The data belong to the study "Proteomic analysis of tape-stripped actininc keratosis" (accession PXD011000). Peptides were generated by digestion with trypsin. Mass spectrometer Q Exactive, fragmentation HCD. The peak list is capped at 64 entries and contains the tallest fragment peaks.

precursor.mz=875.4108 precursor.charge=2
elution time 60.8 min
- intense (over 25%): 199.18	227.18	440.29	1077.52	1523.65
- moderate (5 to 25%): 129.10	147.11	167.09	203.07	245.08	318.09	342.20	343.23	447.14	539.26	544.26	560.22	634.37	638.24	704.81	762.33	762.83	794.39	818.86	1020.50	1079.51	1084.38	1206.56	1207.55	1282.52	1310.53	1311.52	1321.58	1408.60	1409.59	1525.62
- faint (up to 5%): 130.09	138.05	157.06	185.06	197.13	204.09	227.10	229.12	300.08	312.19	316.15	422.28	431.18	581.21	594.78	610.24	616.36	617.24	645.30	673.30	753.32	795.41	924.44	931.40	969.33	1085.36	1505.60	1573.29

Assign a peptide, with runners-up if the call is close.
IIDSDEGPEC(+57.02)H(+57.02)PPVK
Assignment confidence: 0.90

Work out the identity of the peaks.
199.18 [a2], 440.29 [y4], 227.18 [b2], 1077.52 [y9], 1523.65 [y13], 1020.50 [y8], 1206.56 [y10], 147.11 [y1], 342.20 [b3], 762.83 [y13++ iso1], 1310.53 [b11], 762.33 [y13++], 1321.58 [y11], 343.23 [y3], 129.10 [y1-H2O], 203.07 [internal DS], 318.09 [internal DSD], 794.39 [y6], 704.81 [y12++], 1408.60 [y12], 245.08 [internal DE], 818.86 [y14++], 634.37 [y5], 544.26 [b5], 539.26 [y9++], 447.14 [internal DSDE], 130.09 [y1-NH3], 431.18 [internal IDSD], 753.32 [y13-H2O++], 229.12 [internal ID], 300.08 [internal DSD-H2O], 594.78 [y10-H2O++], 227.10 [internal PE], 673.30 [b6], 197.13 [internal PV], 581.21 [internal PEC(+57.02)H(+57.02)], 316.15 [internal IDS], 185.06 [internal DS-H2O], 422.28 [y4-H2O]

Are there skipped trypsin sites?
There are none.

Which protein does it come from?
Desmocollin-1 (DSC1, Q08554), residues 462 to 476.